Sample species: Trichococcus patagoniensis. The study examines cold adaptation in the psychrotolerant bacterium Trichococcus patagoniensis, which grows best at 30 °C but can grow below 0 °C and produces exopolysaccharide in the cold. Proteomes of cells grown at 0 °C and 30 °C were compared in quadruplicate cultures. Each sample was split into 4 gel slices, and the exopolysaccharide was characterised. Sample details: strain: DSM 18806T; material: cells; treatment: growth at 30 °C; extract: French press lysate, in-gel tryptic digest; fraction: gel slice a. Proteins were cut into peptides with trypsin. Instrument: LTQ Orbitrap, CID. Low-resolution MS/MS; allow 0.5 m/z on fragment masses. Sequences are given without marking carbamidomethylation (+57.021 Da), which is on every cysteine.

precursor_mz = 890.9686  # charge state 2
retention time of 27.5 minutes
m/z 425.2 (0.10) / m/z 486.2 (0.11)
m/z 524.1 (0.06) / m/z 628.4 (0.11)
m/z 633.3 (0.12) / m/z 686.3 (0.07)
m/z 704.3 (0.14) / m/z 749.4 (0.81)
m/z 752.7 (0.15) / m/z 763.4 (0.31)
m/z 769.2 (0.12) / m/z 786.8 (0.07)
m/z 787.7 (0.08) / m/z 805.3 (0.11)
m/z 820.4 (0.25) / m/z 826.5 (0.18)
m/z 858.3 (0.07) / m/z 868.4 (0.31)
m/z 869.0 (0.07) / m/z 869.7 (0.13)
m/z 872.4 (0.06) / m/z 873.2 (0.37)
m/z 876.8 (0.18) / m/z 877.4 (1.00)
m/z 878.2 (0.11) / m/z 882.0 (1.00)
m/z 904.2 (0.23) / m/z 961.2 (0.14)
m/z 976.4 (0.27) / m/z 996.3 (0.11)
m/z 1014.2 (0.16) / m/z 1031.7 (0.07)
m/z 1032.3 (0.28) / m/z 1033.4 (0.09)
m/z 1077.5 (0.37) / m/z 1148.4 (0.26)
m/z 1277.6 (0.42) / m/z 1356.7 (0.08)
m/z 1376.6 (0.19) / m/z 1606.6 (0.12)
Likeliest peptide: EFKVEATVGAPQVSYR
Match confidence: very strong, 99%
Also possible: -
Elemental formula: C80H125N21O25 | Backbone bonds with an ion: 13 of 15 | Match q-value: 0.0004 | From protein: Elongation factor G (fusA, A0A2T5IP98) | Residues: 468-483 | Taxon: Trichococcus patagoniensis
Fragment ions:
425.2,y3+
486.2,b4-H2O+
524.1,y4+
633.3,b5+
686.3,b6-H2O+
704.3,b6+
749.4,y6+
752.7,y14++
805.3,b7+
820.4,y7+
826.5,y15++
877.4,y8+
878.2,y8+ iso1
882.0,prec-H2O++
904.2,b8+
961.2,b9+
976.4,y9+
1032.3,b10+
1033.4,b10+ iso1
1077.5,y10+
1148.4,y11+
1277.6,y12+
1356.7,b13+
1376.6,y13+
1606.6,b15+